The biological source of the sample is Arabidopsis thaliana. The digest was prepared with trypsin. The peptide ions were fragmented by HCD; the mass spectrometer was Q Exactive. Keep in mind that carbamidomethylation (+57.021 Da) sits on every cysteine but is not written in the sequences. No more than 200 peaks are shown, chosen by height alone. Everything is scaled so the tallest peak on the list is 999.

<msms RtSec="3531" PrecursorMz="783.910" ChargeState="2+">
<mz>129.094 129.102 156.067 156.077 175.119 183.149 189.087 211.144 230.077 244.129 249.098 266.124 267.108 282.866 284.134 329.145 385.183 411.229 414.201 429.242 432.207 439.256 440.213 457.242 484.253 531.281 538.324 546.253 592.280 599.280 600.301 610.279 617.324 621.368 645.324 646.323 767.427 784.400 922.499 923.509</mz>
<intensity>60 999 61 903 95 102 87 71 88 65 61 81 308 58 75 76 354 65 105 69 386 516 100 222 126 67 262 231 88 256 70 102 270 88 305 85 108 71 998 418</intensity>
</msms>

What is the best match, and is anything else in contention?
STKDNVPLIDVTQH
Certainty: 99%
Alternatives: n/a

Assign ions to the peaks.
156.077 -> y1; 183.149 -> internal PL-CO; 189.087 -> b2; 211.144 -> internal PL; 230.077 -> internal DN; 244.129 -> internal KD; 266.124 -> y2-H2O; 267.108 -> y2-NH3; 284.134 -> y2; 329.145 -> internal DNV; 385.183 -> y3; 414.201 -> b4-H2O; 432.207 -> b4; 439.256 -> internal PLID; 457.242 -> internal KDNV; 484.253 -> y4; 538.324 -> internal PLIDV; 546.253 -> b5; 599.280 -> y5; 617.324 -> a6; 645.324 -> b6; 646.323 -> b6 M+1; 922.499 -> y8; 923.509 -> y8 M+1

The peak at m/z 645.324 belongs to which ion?
Peak m/z 645.324 -> b6: the first 6 residues (STKDNV), charge 1+.

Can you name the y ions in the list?
y1, y2, y3, y4, y5 and y8.

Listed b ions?
b2, b4, b5 and b6.